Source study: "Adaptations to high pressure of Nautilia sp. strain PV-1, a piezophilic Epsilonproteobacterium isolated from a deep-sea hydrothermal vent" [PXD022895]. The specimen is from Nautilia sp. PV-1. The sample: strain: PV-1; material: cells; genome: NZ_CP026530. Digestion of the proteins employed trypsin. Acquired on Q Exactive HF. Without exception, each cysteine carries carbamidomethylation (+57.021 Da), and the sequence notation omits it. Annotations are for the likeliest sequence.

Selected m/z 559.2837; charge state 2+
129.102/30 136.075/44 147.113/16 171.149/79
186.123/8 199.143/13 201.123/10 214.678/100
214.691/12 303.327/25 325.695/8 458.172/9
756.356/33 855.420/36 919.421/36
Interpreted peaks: 129.102 is y1-H2O, 136.075 is imm(Y), 147.113 is y1, 171.149 is a2, 199.143 is b2, 201.123 is internal SI, 458.172 is internal YFM[Oxidation], 756.356 is y6, 855.420 is y7-CH4SO, 919.421 is y7
Call: VVYFM[Oxidation]SIDK [0.90]
PTMs: oxidation on M5 | Bond coverage: 3 of 8 | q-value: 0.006 | Precursor neutral mass: 1116.553 Da | Residues whose order the peaks leave open: F4-D8